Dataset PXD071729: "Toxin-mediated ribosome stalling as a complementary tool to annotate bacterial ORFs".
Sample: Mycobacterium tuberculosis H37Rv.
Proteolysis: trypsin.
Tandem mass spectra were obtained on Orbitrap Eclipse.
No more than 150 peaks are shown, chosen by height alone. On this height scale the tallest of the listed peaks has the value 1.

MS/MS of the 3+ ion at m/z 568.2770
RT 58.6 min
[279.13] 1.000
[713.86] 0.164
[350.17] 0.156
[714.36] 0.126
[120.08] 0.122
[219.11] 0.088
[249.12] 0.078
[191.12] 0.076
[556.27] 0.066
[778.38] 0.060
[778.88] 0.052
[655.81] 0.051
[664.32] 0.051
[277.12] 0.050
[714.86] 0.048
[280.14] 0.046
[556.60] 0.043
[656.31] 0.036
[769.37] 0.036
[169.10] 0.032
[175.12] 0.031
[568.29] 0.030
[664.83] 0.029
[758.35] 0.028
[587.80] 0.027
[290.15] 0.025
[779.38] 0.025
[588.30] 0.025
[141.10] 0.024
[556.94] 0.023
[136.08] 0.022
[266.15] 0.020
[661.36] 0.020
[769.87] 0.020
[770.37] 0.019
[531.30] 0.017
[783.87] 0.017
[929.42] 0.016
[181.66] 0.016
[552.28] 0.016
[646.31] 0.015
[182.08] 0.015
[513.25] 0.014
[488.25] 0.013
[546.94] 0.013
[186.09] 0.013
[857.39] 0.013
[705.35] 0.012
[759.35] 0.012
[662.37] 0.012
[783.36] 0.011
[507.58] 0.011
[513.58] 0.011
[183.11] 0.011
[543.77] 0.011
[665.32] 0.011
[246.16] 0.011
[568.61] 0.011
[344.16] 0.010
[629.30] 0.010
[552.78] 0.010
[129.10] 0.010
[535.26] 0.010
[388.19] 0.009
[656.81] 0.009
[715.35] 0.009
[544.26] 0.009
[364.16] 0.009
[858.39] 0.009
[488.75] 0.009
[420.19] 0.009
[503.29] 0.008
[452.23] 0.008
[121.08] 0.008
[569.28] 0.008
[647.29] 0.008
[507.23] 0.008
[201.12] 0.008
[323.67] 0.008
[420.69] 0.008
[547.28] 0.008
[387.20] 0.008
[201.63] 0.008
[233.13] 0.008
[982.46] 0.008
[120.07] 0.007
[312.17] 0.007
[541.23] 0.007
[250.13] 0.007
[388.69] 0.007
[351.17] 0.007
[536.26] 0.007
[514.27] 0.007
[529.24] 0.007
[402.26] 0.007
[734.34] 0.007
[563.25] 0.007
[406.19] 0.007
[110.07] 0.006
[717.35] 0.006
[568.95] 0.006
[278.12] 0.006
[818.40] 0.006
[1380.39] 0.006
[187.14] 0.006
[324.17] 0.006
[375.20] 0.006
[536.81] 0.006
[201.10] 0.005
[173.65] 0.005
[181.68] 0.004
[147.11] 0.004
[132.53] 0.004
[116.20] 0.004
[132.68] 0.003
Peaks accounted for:
y1: 175.12
y3: 402.26
y3^2+: 201.63
y4: 531.30
y4^2+: 266.15
y5^2+: 323.67
y6^2+: 388.19
y8^2+: 488.25
y9^2+: 552.28
y10^2+: 587.80
y11^2+: 664.32
y12^2+: 713.86
y13^2+: 778.38
b2: 277.12
b4: 529.24
y4-NH3: 514.27
y5-NH3: 629.30
y6-NH3: 758.35
y9-NH3^2+: 543.77
y11-NH3^2+: 655.81
y12-NH3^2+: 705.35
y13-H2O^2+: 769.37
b7-H2O^2+: 406.19
a2: 249.12
int VH(ox)A: 324.17
int VH(ox)AQ: 452.23
H immonium: 110.07
F immonium: 120.08
F immonium 13C: 121.08
a2 13C: 250.13
b2 13C: 278.12
y6^2+ 13C: 388.69
y8^2+ 13C: 488.75
y9^2+ 13C: 552.78
y10^2+ 13C: 588.30
y11-NH3^2+ 13C: 656.31
y11-NH3^2+ 13C2: 656.81
y11^2+ 13C: 664.83
y11^2+ 13C2: 665.32
y12^2+ 13C: 714.36
y12^2+ 13C2: 714.86
y6-NH3 13C: 759.35
y13-H2O^2+ 13C: 769.87
y13-H2O^2+ 13C2: 770.37
y13^2+ 13C: 778.88
y13^2+ 13C2: 779.38
Rank 1: FEVH(ox)AQTVEDEARR - medium